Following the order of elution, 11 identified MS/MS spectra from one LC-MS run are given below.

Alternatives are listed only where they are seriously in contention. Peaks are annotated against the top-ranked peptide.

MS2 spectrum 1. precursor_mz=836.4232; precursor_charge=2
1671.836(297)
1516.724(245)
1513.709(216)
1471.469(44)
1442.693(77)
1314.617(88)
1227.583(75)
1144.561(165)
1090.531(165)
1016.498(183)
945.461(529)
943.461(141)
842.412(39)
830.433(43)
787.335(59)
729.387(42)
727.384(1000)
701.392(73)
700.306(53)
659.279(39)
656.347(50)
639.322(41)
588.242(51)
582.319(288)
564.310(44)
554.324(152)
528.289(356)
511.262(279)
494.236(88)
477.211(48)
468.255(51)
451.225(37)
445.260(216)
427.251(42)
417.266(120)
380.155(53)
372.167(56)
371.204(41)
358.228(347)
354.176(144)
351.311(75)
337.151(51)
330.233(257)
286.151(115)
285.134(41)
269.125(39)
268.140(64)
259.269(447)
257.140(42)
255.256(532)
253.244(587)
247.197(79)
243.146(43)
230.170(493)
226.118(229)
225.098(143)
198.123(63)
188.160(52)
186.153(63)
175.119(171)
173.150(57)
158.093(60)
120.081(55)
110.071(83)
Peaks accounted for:
  110.071 imm(H)
  120.081 imm(F)
  158.093 y1-NH3
  175.119 y1
  198.123 int. QP-CO
  225.098 int. SH
  226.118 int. QP
  230.170 intact tag
  257.140 int. HF-CO
  285.134 int. HF
  286.151 y2-NH3
  330.233 a1
  354.176 int. QPQ
  358.228 b1
  372.167 int. SHF
  417.266 a2
  427.251 b2-H2O
  445.260 b2
  511.262 y4-NH3
  528.289 y4
  554.324 a3
  564.310 b3-H2O
  582.319 b3
  639.322 y5-NH3
  656.347 y5
  701.392 a4
  727.384 y6
  729.387 b4
  830.433 b5
  842.412 y7
  943.461 y8
  945.461 b6
  1016.498 b7
  1090.531 y9
  1144.561 b8
  1227.583 y10
  1314.617 y11
  1671.836 p
Peptide call: [TMT6plex]-QSHFTDAQPQQR
Certainty: firm, 99%
Lower-ranked matches: none
Calculated monoisotopic mass: 1670.8328 Da; Mass error: -0.6 ppm; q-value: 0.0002; Residues the ladder does not order: P9-Q11

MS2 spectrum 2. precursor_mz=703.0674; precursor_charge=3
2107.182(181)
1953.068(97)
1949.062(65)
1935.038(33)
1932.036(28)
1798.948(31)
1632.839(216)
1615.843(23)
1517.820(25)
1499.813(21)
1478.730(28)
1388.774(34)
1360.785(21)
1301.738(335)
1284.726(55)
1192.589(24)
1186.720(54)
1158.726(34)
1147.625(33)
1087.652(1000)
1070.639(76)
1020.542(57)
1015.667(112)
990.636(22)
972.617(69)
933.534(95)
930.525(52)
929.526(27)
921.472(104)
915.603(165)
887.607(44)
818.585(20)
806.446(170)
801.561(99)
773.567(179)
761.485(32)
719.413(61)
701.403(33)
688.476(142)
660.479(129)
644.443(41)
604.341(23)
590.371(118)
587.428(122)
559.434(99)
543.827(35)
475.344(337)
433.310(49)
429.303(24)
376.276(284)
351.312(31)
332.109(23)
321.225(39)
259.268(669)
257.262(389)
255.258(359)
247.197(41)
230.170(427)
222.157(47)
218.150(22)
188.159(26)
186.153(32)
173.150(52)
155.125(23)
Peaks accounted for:
  230.170 intact tag
  332.109 int. DSE
  376.276 y1
  475.344 y2
  559.434 a1
  587.428 b1
  590.371 y3
  660.479 a2
  688.476 b2
  701.403 y4-H2O
  719.413 y4
  773.567 a3
  801.561 b3
  806.446 y5
  887.607 a4
  915.603 b4
  921.472 y6
  972.617 b5
  1020.542 y7
  1087.652 b6
  1158.726 a7
  1186.720 b7
  1192.589 y9
  1284.726 b8-NH3
  1301.738 b8
  1360.785 a9
  1388.774 b9
  1499.813 b10-H2O
  1517.820 b10
  1632.839 b11
  2107.182 p
Peptide call: [TMT6plex]-K[TMT6plex]TLNGDVDSEDVK[TMT6plex]
Certainty: firm, 99%
Lower-ranked matches: none
Calculated monoisotopic mass: 2106.1777 Da; Mass error: +1.3 ppm; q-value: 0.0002; Residues the ladder does not order: none

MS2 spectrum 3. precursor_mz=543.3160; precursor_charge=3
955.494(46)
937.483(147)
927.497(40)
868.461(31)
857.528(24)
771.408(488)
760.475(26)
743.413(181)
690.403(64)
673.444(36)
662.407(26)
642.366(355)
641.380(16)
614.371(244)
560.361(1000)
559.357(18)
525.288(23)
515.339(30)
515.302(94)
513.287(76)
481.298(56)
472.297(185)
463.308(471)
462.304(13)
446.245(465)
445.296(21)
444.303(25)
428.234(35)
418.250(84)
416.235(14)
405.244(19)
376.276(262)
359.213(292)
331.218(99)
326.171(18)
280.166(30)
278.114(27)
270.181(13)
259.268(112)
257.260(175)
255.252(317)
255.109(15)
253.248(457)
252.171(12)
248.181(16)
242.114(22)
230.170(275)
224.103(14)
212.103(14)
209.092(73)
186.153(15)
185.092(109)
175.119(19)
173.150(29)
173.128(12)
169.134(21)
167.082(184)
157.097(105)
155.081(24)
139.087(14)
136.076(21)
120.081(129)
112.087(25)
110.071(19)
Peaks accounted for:
  157.097 int. SP-CO
  167.082 int. SP-H2O
  185.092 int. SP
  230.170 intact tag
  326.171 int. PVE
  331.218 a1
  359.213 b1
  376.276 y1
  418.250 a2
  428.234 b2-H2O
  445.296 y2-H2O
  446.245 b2
  463.308 y2
  515.302 a3
  525.288 b3-H2O
  560.361 y3
  614.371 a4
  642.366 b4
  673.444 y4
  743.413 a5
  760.475 y5
  771.408 b5
  857.528 y6
  868.461 b6
  927.497 a7
  937.483 b7-H2O
  955.494 b7
Peptide call: [TMT6plex]-ESPVEPSLPSK[TMT6plex]
Certainty: firm, 99%
Lower-ranked matches: none
Calculated monoisotopic mass: 1626.9234 Da; Mass error: +1.7 ppm; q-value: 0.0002; Residues the ladder does not order: P3-V4

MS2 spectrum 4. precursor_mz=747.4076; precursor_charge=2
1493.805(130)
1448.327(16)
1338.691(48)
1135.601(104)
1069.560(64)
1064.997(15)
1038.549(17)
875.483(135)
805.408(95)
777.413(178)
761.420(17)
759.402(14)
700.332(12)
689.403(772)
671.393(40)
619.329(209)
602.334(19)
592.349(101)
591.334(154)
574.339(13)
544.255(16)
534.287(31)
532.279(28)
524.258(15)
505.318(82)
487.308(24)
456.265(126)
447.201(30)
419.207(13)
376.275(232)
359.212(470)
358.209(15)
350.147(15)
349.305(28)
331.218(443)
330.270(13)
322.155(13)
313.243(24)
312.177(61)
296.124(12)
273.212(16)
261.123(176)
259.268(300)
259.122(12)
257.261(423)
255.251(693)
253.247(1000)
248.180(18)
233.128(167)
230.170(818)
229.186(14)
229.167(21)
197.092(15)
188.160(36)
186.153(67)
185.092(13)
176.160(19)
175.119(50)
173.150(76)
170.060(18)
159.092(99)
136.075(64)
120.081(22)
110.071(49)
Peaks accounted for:
  136.075 imm(Y)
  159.092 imm(W)
  230.170 intact tag
  331.218 a1
  359.212 b1
  376.275 y1
  447.201 int. PYW
  456.265 b2
  487.308 y2-H2O
  505.318 y2
  544.255 int. PYWP
  574.339 y3-H2O
  591.334 a3
  592.349 y3
  619.329 b3
  671.393 y4-H2O
  689.403 y4
  777.413 a4
  805.408 b4
  875.483 y5
  1038.549 y6
  1135.601 y7
  1493.805 p
Peptide call: [TMT6plex]-EPYWPSEK[TMT6plex]
Certainty: firm, 99%
Lower-ranked matches: none
Calculated monoisotopic mass: 1492.7968 Da; Mass error: +2.6 ppm; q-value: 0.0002; Residues the ladder does not order: none

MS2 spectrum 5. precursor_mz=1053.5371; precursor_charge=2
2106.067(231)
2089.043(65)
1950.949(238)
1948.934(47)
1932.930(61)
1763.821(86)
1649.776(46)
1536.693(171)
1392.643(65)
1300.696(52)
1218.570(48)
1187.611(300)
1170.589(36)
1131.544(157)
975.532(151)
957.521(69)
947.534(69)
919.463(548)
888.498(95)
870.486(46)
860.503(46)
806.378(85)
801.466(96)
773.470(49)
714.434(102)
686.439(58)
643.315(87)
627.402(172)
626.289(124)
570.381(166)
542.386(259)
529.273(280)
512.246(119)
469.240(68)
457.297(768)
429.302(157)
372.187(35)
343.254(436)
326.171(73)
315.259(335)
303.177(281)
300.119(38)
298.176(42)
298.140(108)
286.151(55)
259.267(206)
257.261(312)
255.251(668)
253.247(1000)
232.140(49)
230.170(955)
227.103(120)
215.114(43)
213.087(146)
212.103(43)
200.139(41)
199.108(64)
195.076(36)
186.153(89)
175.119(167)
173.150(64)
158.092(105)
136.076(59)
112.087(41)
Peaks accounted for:
  112.087 imm(R-NH3)
  158.092 y1-NH3
  175.119 y1
  230.170 intact tag
  315.259 a1
  343.254 b1
  429.302 a2
  457.297 b2
  542.386 a3
  570.381 b3
  1170.589 b11-NH3
  1187.611 b11
  1300.696 b12
  1536.693 y16
  1649.776 y17
  1763.821 y18
  2106.067 p
Peptide call: [TMT6plex]-LNLSANSGSGGLGM[Oxidation]QGQNR
Certainty: good, 85%
Lower-ranked matches: none
Calculated monoisotopic mass: 2105.0487 Da; Mass error: +5.2 ppm; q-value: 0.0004; Residues the ladder does not order: S4-G11, G13-N18

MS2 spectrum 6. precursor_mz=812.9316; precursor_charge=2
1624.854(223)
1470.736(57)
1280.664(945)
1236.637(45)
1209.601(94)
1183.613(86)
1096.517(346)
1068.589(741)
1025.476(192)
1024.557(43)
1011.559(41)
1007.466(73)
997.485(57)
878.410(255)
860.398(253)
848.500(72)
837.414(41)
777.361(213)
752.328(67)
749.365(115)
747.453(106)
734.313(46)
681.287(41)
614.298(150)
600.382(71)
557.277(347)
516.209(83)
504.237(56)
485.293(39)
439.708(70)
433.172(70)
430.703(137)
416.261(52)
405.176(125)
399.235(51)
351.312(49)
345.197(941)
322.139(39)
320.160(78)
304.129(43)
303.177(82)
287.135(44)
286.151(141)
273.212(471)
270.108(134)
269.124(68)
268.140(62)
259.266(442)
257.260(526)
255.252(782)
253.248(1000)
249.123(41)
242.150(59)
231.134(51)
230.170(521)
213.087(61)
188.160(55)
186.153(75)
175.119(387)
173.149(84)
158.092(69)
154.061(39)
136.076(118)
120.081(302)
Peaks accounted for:
  120.081 imm(F)
  136.076 imm(Y)
  158.092 y1-NH3
  175.119 y1
  213.087 int. PD
  230.170 intact tag
  242.150 int. IQ
  249.123 int. TF
  270.108 int. PDG
  286.151 y2-NH3
  303.177 y2
  304.129 int. GYT-H2O
  320.160 int. TFA
  322.139 int. GYT
  345.197 b1
  399.235 y3-NH3
  416.261 y3
  433.172 int. PDGY
  557.277 b3
  600.382 y5
  614.298 b4
  681.287 int. PDGYTF
  747.453 y6
  749.365 a5
  777.361 b5
  848.500 y7
  860.398 b6-H2O
  878.410 b6
  997.485 a7
  1007.466 b7-H2O
  1011.559 y8
  1025.476 b7
  1068.589 y9
  1096.517 b8
  1183.613 y10
  1209.601 b9
  1280.664 y11
  1624.854 p
Peptide call: [TMT6plex]-DPDGYTFALIQR
Certainty: firm, 99%
Lower-ranked matches: none
Calculated monoisotopic mass: 1623.8460 Da; Mass error: +1.7 ppm; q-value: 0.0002; Residues the ladder does not order: none

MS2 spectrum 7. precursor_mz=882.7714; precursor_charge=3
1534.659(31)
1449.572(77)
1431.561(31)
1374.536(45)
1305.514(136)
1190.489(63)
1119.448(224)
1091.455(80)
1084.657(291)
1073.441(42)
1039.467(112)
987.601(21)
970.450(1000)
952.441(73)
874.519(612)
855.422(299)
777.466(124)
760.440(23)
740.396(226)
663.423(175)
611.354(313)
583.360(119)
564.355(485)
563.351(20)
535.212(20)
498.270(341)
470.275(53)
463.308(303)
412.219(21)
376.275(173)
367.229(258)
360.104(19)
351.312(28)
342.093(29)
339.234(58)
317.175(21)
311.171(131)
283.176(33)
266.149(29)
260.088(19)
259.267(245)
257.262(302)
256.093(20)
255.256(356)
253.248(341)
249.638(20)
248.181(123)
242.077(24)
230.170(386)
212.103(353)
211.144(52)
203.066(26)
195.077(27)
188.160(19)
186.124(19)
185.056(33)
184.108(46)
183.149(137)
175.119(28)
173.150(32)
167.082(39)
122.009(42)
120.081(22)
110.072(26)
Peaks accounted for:
  110.072 imm(H)
  183.149 int. IP-CO
  184.108 int. PN-CO
  185.056 int. DS-H2O
  203.066 int. DS
  211.144 int. IP
  212.103 int. PN
  230.170 intact tag
  242.077 int. DSG-H2O
  249.638 b2²⁺
  260.088 int. DSG
  311.171 int. PNV
  339.234 a1
  342.093 int. EDD-H2O
  360.104 int. EDD
  367.229 b1
  376.275 y1
  412.219 int. PNVT
  463.308 y2
  470.275 a2
  498.270 b2
  564.355 y3
  583.360 a3
  611.354 b3
  663.423 y4
  740.396 b4
  760.440 y5-NH3
  777.466 y5
  855.422 b5
  874.519 y6
  952.441 b6-H2O
  970.450 b6
  987.601 y7
  1084.657 y8
  1091.455 a7
  1119.448 b7
  1190.489 b8
  1305.514 b9
  1374.536 b10-H2O
  1431.561 b11-H2O
  1449.572 b11
Peptide call: [+229.1629]-HMIEDDC[+45.9877]ADSGIPLPNVTSK[+229.1629]
Certainty: good, 90%
Lower-ranked matches: none

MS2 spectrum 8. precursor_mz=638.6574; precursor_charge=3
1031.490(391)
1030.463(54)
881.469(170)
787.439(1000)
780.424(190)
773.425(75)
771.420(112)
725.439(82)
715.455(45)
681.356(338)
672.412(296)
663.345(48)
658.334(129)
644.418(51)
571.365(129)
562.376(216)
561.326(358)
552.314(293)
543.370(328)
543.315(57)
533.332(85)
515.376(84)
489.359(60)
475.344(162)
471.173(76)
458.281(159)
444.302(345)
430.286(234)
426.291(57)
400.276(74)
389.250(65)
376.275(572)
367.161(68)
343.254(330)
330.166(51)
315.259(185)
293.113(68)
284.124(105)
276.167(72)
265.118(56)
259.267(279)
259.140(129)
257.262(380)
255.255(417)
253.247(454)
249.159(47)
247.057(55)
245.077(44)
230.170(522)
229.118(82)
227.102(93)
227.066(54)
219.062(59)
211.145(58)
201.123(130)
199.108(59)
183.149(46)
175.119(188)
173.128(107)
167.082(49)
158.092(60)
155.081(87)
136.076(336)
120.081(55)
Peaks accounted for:
  136.076 imm(Y)
  158.092 y1-NH3
  173.128 int. TV-CO
  175.119 y1
  201.123 int. TV
  219.062 int. PC[+45.9877]-CO
  227.066 int. ED-H2O
  229.118 int. VE
  230.170 intact tag
  245.077 int. ED
  247.057 int. PC[+45.9877]
  259.140 y2-NH3
  265.118 int. EY-CO
  276.167 y2
  293.113 int. EY
  315.259 a1
  330.166 int. TVE
  343.254 b1
  389.250 y3
  426.291 b2-H2O
  444.302 b2
  515.376 a3
  543.370 b3
  552.314 y4
  644.418 a4
  663.345 y5-H2O
  672.412 b4
  681.356 y5
  780.424 y6
  787.439 b5
  881.469 y7
  1030.463 y8
Peptide call: [+229.1629]-LTVEDPC[+45.9877]TVEYITR
Certainty: good, 90%
Lower-ranked matches: none

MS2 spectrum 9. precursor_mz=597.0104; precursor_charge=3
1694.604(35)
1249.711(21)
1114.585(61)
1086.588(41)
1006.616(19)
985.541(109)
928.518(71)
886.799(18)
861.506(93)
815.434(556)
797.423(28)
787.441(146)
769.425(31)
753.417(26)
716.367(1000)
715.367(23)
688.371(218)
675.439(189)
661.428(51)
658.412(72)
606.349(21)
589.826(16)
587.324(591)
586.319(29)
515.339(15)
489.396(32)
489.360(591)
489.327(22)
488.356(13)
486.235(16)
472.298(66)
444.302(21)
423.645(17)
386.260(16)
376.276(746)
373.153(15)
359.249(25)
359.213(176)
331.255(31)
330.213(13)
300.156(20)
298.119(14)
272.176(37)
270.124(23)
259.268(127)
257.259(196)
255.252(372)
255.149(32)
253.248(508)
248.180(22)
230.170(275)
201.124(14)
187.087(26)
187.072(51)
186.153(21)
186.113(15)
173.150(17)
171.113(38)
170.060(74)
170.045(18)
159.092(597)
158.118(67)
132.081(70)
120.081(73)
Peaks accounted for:
  159.092 imm(W)
  171.113 int. LG
  187.072 int. GE
  230.170 intact tag
  300.156 int. LGE
  359.213 b1
  359.249 y1-NH3
  373.153 int. GEW
  376.276 y1
  444.302 a2
  472.298 b2
  486.235 int. LGEW
  489.360 y2
  587.324 b3
  658.412 y3-NH3
  675.439 y3
  688.371 a4
  716.367 b4
  787.441 a5
  797.423 b5-H2O
  815.434 b5
  861.506 y5
  928.518 b6
  985.541 b7
  1086.588 a8
  1114.585 b8
Peptide call: [TMT6plex]-ELDEVLGEWLK[TMT6plex]
Certainty: firm, 99%
Lower-ranked matches: none
Calculated monoisotopic mass: 1788.0075 Da; Mass error: +1.0 ppm; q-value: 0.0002; Residues the ladder does not order: none

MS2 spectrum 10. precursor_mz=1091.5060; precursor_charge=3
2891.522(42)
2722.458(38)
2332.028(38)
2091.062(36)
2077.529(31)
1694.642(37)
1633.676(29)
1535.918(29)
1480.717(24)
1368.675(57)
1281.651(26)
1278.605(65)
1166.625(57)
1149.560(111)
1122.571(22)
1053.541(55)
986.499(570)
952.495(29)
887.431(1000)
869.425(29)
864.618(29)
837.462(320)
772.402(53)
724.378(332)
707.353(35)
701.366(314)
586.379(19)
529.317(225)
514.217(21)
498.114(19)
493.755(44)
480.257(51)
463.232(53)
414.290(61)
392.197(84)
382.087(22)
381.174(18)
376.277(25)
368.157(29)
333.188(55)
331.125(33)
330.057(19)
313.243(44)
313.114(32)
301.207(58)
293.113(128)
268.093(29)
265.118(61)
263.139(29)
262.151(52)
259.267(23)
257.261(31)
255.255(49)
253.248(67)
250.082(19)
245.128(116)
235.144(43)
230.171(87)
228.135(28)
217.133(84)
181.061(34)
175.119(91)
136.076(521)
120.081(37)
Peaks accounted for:
  120.081 imm(F)
  136.076 imm(Y)
  175.119 y1
  217.133 int. PF-CO
  228.135 int. VQ
  230.171 intact tag
  235.144 int. VY-CO
  245.128 int. PF
  262.151 y2
  263.139 int. VY
  265.118 int. YE-CO
  293.113 int. YE
  301.207 b1
  313.114 int. QSD-H2O
  331.125 int. QSD
  333.188 y3
  392.197 int. PFF
  414.290 b2
  463.232 y4-NH3
  480.257 y4
  529.317 b3
  701.366 b5
  707.353 y6-NH3
  724.378 y6
  772.402 b6
  837.462 y7
  869.425 b7-H2O
  887.431 b7
  952.495 y8
  986.499 b8
  1053.541 y9
  1149.560 b9
  1166.625 y10
  1278.605 b10
  1281.651 y11
  1368.675 y12
Peptide call: [+229.1629]-ALDGDADVYEC[+45.9877]SYVQSDLTDLPFFASR
Certainty: good, 90%
Lower-ranked matches: none

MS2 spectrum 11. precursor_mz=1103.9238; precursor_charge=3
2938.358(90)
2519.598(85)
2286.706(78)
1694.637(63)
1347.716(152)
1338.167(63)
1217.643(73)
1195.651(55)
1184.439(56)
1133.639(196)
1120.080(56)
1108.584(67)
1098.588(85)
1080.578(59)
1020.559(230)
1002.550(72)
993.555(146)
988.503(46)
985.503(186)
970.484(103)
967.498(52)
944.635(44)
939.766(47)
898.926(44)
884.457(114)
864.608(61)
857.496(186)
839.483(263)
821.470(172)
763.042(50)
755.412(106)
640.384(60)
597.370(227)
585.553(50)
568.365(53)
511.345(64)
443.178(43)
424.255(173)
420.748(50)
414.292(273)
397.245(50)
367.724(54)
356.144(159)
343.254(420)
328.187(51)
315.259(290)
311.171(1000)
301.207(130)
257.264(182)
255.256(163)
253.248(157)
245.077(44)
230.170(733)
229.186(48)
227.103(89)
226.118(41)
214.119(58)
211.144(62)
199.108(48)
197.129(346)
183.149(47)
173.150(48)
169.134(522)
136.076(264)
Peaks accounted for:
  230.170 intact tag
  301.207 b1
  414.292 b2
  511.345 b3
  640.384 b4
  755.412 b5
  884.457 b6
  967.498 b7-H2O
  985.503 b7
  993.555 y9
  1080.578 b8-H2O
  1098.588 b8
  1108.584 y10
  1195.651 b9
  1347.716 y13
Peptide call: [TMT6plex]-ALPEDETIPVISPEELPAADGVLFGFPTR
Certainty: good, 90%
Lower-ranked matches: none
Calculated monoisotopic mass: 3308.7383 Da; Mass error: +3.4 ppm; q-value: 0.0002; Residues the ladder does not order: V10-L16, P17-A19, G21-R29

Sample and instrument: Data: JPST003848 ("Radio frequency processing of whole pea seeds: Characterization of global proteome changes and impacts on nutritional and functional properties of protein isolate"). The analysed material came from Lathyrus oleraceus subsp. oleraceus. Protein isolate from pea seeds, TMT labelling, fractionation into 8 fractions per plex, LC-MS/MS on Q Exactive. Proteins were digested with trypsin. Run on Q Exactive.